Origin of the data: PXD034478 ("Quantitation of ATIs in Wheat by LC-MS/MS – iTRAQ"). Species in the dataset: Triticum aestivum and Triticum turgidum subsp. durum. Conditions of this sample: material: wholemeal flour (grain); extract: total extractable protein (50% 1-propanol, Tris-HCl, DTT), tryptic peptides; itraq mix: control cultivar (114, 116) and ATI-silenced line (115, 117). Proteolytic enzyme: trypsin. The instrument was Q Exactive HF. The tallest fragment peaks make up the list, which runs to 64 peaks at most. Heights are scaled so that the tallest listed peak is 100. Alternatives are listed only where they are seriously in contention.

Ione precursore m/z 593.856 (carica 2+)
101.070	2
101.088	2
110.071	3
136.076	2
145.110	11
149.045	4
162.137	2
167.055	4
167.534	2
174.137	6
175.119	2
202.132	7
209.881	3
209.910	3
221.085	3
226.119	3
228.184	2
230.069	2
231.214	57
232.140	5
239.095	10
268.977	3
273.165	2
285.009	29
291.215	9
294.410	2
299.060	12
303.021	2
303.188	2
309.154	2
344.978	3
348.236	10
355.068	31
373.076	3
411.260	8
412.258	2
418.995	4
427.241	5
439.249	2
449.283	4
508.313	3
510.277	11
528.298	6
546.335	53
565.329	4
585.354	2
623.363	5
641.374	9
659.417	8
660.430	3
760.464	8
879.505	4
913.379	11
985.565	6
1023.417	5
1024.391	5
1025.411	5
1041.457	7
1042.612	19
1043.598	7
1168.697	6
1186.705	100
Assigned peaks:
immonium Q 101.070
intact tag 145.110
a1 174.137
b1 202.132
y1 291.215
y2 348.236
b3 427.241
y3 449.283
b4-H2O 510.277
b4 528.298
y4 546.335
b5-H2O 623.363
b5 641.374
y5 659.417
y6 760.464
y8 985.565
p 1186.705
Sequence: [iTRAQ4plex]-GPQTLPTGK[iTRAQ4plex] (99%)
Modifications: an iTRAQ 4-plex tag on the N-terminus and an iTRAQ 4-plex tag on K9
Calculated mass: 1185.6961 Da
Cleavages seen: 7 of 8
Precursor neutral mass: 1185.697 Da
Residues whose order the peaks leave open: P2-Q3